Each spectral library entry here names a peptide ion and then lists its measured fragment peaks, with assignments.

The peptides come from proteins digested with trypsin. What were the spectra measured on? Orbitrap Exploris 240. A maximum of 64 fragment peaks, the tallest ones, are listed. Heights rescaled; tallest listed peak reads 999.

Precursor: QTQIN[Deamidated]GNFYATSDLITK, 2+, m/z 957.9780
1444.699  999 [y(13)]; 323.135  714; 341.145  615 [b(3)-NH3]; 248.160  541 [y(2)]; 203.086  530; 848.474  517 [y(8)]; 1011.532  512 [y(9)]; 358.173  475 [b(3)];
340.162  470 [b(3)-H2O]; 777.432  465 [y(7)]; 1048.481  454; 227.825  419; 1047.480  374; 474.327  351 [y(4)]; 1330.679  344 [y(12) M+1]; 676.388  322 [y(6)];
230.114  311 [b(2)]; 1329.666  288 [y(12)]; 1158.604  257 [y(10)]; 1558.800  248 [y(14) M+1]; 185.092  244; 297.119  241; 1557.789  238 [y(14)]; 212.103  234 [b(2)-H2O];
361.245  228 [y(3)]; 948.973  219 [precursor-H2O++]; 454.230  211 [b(4)-NH3]; 1096.575  208; 887.390  202 [b(8)-NH3]; 453.245  183 [b(4)-H2O]; 227.809  173; 426.235  172;
1427.688  171; 171.149  153; 1668.845  139; 589.355  137 [y(5)]; 1119.527  133; 835.555  131; 1189.604  131; 195.076  124;
214.155  123; 185.165  122; 197.128  119; 1667.856  115; 434.165  115 [internal N[Deamidated]GNF]; 834.420  114 [y(15)-H2O++]; 601.299  107; 202.090  106;
384.226  106; 313.187  105; 1000.437  104; 216.098  103; 640.282  102; 1120.516  92 [b(10)-H2O]; 940.466  92; 658.286  90;
1622.490  87; 322.152  85; 473.205  85; 1066.453  83; 1424.617  83; 213.087  82 [b(2)-NH3]; 1312.645  81 [y(12)-NH3]; 1084.467  81
Posterior probability: 99%